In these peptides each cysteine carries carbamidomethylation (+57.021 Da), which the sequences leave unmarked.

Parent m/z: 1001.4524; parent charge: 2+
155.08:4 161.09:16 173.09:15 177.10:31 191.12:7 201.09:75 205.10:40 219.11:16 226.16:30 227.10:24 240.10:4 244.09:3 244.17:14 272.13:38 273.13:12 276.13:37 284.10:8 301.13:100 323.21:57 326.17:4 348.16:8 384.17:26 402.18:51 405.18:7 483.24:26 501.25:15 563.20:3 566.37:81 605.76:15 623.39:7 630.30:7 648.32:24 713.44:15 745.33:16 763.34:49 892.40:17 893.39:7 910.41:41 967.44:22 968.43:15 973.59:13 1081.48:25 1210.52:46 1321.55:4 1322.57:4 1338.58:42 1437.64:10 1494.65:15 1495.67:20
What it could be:
  YHTVFDFGNEQVGFAEAA (99%)
Monoisotopic mass: 2000.8905 Da
Precursor neutral mass: 2000.890 Da
Order not shown by the fragments: Y1-H2, F14-E16
Peak annotations: 161.09 [y2] | 173.09 [int AE-CO] | 177.10 [int FG-CO] | 191.12 [int FA-CO] | 201.09 [int AE] | 205.10 [int FG] | 219.11 [int FA] | 244.09 [int NE] | 272.13 [y3-H2O] | 273.13 [a2] | 276.13 [int GFA] | 301.13 [b2] | 348.16 [int FAE] | 384.17 [b3-H2O] | 402.18 [b3] | 405.18 [int GFAE] | 483.24 [b4-H2O] | 501.25 [b4] | 605.76 [b10²⁺] | 630.30 [b5-H2O] | 648.32 [b5] | 745.33 [b6-H2O] | 763.34 [b6] | 892.40 [b7-H2O] | 910.41 [b7] | 967.44 [b8] | 1081.48 [b9] | 1210.52 [b10] | 1321.55 [b11-NH3] | 1338.58 [b11] | 1437.64 [b12] | 1494.65 [b13]

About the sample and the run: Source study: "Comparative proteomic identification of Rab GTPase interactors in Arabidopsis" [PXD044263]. Species of origin: Arabidopsis thaliana. Sample details: strain: Col-0; material: roots; treatment: naphthyl acetic acid; dose: 5 µM; time: 3 days after treatment (17 days growth); medium: 0.3x Murashige and Skoog, 1% sucrose, liquid; extract: anti-GFP co-immunoprecipitation of crosslinked microsomes. Proteins were subjected to digestion with trypsin. The spectra were recorded on Q Exactive.